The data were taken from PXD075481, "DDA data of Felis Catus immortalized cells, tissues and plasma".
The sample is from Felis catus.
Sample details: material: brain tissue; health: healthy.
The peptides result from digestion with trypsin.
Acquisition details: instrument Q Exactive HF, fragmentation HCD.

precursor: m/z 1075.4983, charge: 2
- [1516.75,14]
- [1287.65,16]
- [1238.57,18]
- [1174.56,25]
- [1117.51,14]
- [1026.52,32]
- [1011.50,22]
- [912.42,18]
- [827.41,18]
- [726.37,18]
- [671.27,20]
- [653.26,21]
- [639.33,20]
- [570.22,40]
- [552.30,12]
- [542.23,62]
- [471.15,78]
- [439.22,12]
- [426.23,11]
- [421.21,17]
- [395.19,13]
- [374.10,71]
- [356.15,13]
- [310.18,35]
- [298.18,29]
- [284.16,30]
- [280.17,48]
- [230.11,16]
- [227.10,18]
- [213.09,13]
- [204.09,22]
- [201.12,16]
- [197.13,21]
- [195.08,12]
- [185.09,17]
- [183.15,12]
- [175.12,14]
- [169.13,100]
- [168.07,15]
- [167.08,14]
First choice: [-17.0265]-QM[+15.9949]DPVTQLYTM[+15.9949]TSSLEYK, probability 0.99
Molecular formula: C93H144N20O34S2 | Calculated monoisotopic mass: 2148.9595 Da | Matched intensity: 63% | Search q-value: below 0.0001 | Protein's organism: Felis catus | Measured neutral mass: 2148.982 Da | Residues the ladder does not order: Q1-D3, Q7-L8, Y9-M11, Y17-K18
Matched peaks: {"310.18": "y2", "439.22": "y3", "552.30": "y4", "639.33": "y5", "726.37": "y6", "827.41": "y7", "1238.57": "y10", "374.10": "b3", "471.15": "b4", "570.22": "b5", "671.27": "b6", "912.42": "b8", "421.21": "y3-H2O", "1011.50": "y9-CH4SO", "1174.56": "y10-CH4SO", "1287.65": "y11-CH4SO", "1516.75": "y13-CH4SO", "195.08": "b2-CH4SO", "653.26": "b6-H2O", "542.23": "a5", "280.17": "internal PVT-H2O", "298.18": "internal PVT", "426.23": "internal PVTQ"}